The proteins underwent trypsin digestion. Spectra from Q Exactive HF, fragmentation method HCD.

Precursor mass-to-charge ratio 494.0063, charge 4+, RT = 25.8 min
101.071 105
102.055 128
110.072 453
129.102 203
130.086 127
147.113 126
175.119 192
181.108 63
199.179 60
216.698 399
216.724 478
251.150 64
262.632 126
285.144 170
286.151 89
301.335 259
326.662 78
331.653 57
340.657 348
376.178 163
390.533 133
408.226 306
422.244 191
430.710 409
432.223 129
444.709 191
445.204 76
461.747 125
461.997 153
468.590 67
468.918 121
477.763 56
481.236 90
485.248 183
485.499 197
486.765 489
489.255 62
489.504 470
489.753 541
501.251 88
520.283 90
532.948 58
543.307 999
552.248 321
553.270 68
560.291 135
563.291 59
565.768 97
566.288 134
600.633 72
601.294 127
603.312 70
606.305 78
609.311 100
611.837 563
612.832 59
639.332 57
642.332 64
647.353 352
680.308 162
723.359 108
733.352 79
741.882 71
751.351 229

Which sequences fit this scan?
EREHQAHLEALARAGER 0.99

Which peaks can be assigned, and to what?
| m/z | ion |
|---|---|
| 175.119 | y1 |
| 432.223 | y4 |
| 422.244 | y8++ |
| 486.765 | y9++ |
| 543.307 | y10++ |
| 611.837 | y11++ |
| 408.226 | y11+++ |
| 647.353 | y12++ |
| 520.283 | y14+++ |
| 563.291 | y15+++ |
| 461.747 | y16++++ |
| 286.151 | b2 |
| 552.248 | b4 |
| 680.308 | b5 |
| 340.657 | b5++ |
| 751.351 | b6 |
| 376.178 | b6++ |
| 444.709 | b7++ |
| 501.251 | b8++ |
| 565.768 | b9++ |
| 601.294 | b10++ |
| 642.332 | y6-NH3 |
| 477.763 | y9-H2O++ |
| 603.312 | y11-NH3++ |
| 331.653 | b5-H2O++ |
| 733.352 | b6-H2O |
| 102.055 | a1 |
| 723.359 | a6 |
| 489.504 | parent-H2O++++ |
| 489.753 | parent-NH3++++ |
| 251.150 | internal HL |
| 101.071 | immonium Q |
| 110.072 | immonium H |
| 461.997 | y16++++ isotope |